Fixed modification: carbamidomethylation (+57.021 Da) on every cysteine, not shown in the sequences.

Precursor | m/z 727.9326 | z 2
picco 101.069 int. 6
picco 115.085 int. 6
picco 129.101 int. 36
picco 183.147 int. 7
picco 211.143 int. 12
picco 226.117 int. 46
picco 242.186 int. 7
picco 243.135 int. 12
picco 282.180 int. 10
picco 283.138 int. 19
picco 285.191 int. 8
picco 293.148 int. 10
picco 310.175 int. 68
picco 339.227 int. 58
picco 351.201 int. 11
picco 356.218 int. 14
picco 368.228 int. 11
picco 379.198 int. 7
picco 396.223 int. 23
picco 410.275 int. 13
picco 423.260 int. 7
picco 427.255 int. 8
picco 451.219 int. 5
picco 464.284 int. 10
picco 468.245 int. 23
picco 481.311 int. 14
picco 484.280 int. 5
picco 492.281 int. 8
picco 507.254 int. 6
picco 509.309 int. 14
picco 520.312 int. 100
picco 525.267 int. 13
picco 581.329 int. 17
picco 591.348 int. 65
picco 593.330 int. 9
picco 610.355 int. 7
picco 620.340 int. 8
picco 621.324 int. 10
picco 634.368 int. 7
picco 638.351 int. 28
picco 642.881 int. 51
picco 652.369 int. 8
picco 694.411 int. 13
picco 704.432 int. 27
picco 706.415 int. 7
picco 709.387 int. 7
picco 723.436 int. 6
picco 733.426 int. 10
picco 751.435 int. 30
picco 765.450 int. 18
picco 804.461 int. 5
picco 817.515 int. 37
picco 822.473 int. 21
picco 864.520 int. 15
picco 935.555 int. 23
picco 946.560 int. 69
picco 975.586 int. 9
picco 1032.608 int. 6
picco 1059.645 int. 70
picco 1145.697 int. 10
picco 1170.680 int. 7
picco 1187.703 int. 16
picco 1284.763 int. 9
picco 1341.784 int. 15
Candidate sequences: {"LGPQLEIIAPIKY": 0.85, "LGPQLEILAPIKY": 0.15}
I/L variants: identical fragment masses.
PTMs: none
Chemical formula: C70H115N15O18
Theoretical neutral mass: 1453.8545 Da
Backbone bonds with an ion: 11 of 12
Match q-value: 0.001
Precursor neutral mass: 1453.851 Da
Order not shown by the fragments: K12-Y13
Fragment annotation under the best match:
picco 101.069 int. 6 = ?
picco 115.085 int. 6 = ?
picco 129.101 int. 36 = ?
picco 183.147 int. 7 = PI-CO internal
picco 211.143 int. 12 = PI internal
picco 226.117 int. 46 = PQ internal
picco 242.186 int. 7 = IK internal
picco 243.135 int. 12 = LE internal
picco 282.180 int. 10 = IAP internal
picco 283.138 int. 19 = GPQ internal
picco 285.191 int. 8 = ?
picco 293.148 int. 10 = y2-NH3
picco 310.175 int. 68 = y2
picco 339.227 int. 58 = ?
picco 351.201 int. 11 = ?
picco 356.218 int. 14 = LEI internal
picco 368.228 int. 11 = a4
picco 379.198 int. 7 = b4-NH3
picco 396.223 int. 23 = b4
picco 410.275 int. 13 = APIK internal
picco 423.260 int. 7 = y3
picco 427.255 int. 8 = EIIA internal
picco 451.219 int. 5 = ?
picco 464.284 int. 10 = ?
picco 468.245 int. 23 = PQLE internal
picco 481.311 int. 14 = a5
picco 484.280 int. 5 = ?
picco 492.281 int. 8 = b5-NH3
picco 507.254 int. 6 = ?
picco 509.309 int. 14 = b5
picco 520.312 int. 100 = y4
picco 525.267 int. 13 = ?
picco 581.329 int. 17 = PQLEI internal
picco 591.348 int. 65 = y5
picco 593.330 int. 9 = ?
picco 610.355 int. 7 = a6
picco 620.340 int. 8 = b6-H2O
picco 621.324 int. 10 = b6-NH3
picco 634.368 int. 7 = y11-NH3++
picco 638.351 int. 28 = b6
picco 642.881 int. 51 = y11++
picco 652.369 int. 8 = ?
picco 694.411 int. 13 = PQLEII internal
picco 704.432 int. 27 = y6
picco 706.415 int. 7 = ?
picco 709.387 int. 7 = ?
picco 723.436 int. 6 = a7
picco 733.426 int. 10 = b7-H2O
picco 751.435 int. 30 = b7
picco 765.450 int. 18 = ?
picco 804.461 int. 5 = ?
picco 817.515 int. 37 = y7
picco 822.473 int. 21 = ?
picco 864.520 int. 15 = b8
picco 935.555 int. 23 = b9
picco 946.560 int. 69 = y8
picco 975.586 int. 9 = ?
picco 1032.608 int. 6 = b10
picco 1059.645 int. 70 = y9
picco 1145.697 int. 10 = b11
picco 1170.680 int. 7 = y10-NH3
picco 1187.703 int. 16 = y10
picco 1284.763 int. 9 = y11
picco 1341.784 int. 15 = y12

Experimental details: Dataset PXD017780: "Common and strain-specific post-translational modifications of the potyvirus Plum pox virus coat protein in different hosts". Recorded for this sample: material: purified virions; extract: phosphopeptide enrichment (IMAC). Proteolysis was carried out with trypsin. Acquisition instrument: TripleTOF 5600.